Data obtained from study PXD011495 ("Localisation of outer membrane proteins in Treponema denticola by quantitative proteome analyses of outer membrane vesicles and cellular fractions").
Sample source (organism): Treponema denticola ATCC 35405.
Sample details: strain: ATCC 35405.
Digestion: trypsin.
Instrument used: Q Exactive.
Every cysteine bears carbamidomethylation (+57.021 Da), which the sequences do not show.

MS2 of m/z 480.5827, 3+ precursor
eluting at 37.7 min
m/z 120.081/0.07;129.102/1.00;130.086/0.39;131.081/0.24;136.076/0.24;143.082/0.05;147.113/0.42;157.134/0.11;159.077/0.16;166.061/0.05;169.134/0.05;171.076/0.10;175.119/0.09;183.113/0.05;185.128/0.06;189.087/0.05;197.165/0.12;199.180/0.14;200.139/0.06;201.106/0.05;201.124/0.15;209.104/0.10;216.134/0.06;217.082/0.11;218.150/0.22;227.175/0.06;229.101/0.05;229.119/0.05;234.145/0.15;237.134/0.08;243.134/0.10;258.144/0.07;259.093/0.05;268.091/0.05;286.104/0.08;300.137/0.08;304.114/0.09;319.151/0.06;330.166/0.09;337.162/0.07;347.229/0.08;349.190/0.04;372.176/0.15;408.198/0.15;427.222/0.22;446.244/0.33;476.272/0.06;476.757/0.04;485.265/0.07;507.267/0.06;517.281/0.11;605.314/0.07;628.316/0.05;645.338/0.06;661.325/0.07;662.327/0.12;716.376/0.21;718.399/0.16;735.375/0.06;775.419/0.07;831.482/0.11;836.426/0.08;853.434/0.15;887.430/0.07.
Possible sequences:
1) ASTDIVHAQAPMAK	99%
Modified residues: none; Theoretical neutral mass: 1438.7238 Da; Matched intensity: 56%; From protein: Elongation factor G 1 (fusA1, Q73R08); Residues: 641-654; Organism: Treponema denticola; Precursor neutral mass: 1438.726 Da; Residues whose order the peaks leave open: A1-S2, T3-I5
Peak annotations:
y1-H2O	129.102
y1-NH3	130.086
a2	131.081
y1	147.113
b2	159.077
y2-H2O	200.139
y2-NH3	201.124
y2	218.150
internal STD-H2O	286.104
internal APM	300.137
internal STD	304.114
internal TDI	330.166
internal HAQ	337.162
y3	349.190
internal HAQA	408.198
y8²⁺	427.222
y4	446.244
y9²⁺	476.757
y5	517.281
y6-NH3	628.316
y6	645.338
y7	716.376
y8	853.434